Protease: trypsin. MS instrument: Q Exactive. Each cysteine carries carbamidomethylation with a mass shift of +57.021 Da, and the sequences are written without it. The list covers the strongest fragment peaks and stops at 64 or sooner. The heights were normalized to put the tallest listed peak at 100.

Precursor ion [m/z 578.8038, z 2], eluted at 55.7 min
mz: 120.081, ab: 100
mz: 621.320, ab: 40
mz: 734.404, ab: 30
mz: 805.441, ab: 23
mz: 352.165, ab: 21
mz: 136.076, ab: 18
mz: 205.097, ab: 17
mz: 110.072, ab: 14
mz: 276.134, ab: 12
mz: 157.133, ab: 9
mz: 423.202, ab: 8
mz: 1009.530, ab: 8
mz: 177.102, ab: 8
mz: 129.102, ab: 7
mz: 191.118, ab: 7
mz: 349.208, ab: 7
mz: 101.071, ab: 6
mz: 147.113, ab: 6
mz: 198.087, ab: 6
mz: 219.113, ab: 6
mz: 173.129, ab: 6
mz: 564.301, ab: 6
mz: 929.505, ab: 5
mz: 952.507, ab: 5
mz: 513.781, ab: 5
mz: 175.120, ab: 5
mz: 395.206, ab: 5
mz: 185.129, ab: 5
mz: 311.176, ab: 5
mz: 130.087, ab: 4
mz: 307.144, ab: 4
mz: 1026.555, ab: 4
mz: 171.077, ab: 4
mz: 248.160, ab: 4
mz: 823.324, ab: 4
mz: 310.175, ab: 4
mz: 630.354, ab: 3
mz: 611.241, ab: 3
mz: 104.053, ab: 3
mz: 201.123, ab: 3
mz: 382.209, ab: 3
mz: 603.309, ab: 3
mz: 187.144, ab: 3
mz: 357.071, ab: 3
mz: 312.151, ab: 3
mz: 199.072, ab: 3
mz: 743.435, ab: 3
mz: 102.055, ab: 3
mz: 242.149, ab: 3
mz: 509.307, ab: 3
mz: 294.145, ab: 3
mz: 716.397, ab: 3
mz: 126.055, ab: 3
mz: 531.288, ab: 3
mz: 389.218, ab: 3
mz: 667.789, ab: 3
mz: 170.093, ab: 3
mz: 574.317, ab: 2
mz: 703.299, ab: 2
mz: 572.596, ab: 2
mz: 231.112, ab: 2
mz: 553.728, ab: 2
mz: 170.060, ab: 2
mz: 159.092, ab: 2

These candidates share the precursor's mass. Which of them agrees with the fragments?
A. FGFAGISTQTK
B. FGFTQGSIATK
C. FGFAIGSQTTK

C: FGFAIGSQTTK. b and y ions that find a matching peak: 10 for A, 7 for B and 12 for C.

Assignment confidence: confident, 99%
Explained peaks: [(147.113, "y1"), (248.160, "y2"), (349.208, "y3"), (564.301, "y5"), (621.320, "y6"), (734.404, "y7"), (805.441, "y8"), (952.507, "y9"), (1009.530, "y10"), (205.097, "b2"), (352.165, "b3"), (423.202, "b4"), (129.102, "y1-H2O"), (130.087, "y1-NH3"), (603.309, "y6-H2O"), (716.397, "y7-H2O"), (177.102, "a2"), (395.206, "a4"), (157.133, "int. AI-CO"), (185.129, "int. AI"), (191.118, "int. FA-CO"), (219.113, "int. FA"), (242.149, "int. AIG"), (276.134, "int. GFA"), (389.218, "int. GFAI"), (101.071, "imm. Q"), (120.081, "imm. F")]